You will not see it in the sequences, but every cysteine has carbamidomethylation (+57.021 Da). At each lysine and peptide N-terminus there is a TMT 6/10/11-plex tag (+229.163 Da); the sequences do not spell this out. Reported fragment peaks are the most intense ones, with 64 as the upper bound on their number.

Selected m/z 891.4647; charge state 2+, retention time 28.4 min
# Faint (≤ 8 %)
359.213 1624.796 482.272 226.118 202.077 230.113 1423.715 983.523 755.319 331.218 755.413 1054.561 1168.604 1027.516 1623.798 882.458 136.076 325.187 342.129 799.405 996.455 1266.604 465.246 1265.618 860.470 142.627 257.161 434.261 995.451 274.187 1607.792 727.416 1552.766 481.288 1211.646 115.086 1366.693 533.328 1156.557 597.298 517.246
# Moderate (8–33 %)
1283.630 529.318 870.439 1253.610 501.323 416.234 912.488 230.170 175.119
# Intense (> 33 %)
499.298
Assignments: 175.119 (y1), 226.118 (internal PQ), 230.170 (intact tag), 257.161 (y2-17), 274.187 (y2), 325.187 (internal PQV), 331.218 (a1), 342.129 (internal PED), 359.213 (b1), 416.234 (b2), 481.288 (y4-18), 482.272 (y4-17), 499.298 (y4), 501.323 (a3), 529.318 (b3), 597.298 (y5-17), 727.416 (a5), 755.413 (b5), 799.405 (y7), 870.439 (b6), 882.458 (p-18(2+)), 912.488 (y8), 983.523 (b7), 1027.516 (y9), 1054.561 (b8), 1156.557 (y10), 1168.604 (b9), 1253.610 (y11), 1265.618 (b10-18), 1266.604 (b10-17), 1283.630 (b10), 1366.693 (y12), 1423.715 (y13)
Suggested sequence: EGLPEDLANDPQVR (very high)
Modified residues: only the fixed ones; Elemental formula: C73[13C]4H125N20[15N]O27; Calculated monoisotopic mass: 1780.9158 Da; Error: -0.6 ppm; Residues the ladder does not order: P11-Q12

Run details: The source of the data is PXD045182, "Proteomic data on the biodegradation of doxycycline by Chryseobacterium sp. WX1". Species of origin: Chryseobacterium sp. P567. Sample details: strain: WX1; material: cells; time: 24 h; medium: doxycycline degradation medium. The proteins had been digested by trypsin. Instrument: Orbitrap Exploris 480 (fragmentation by HCD).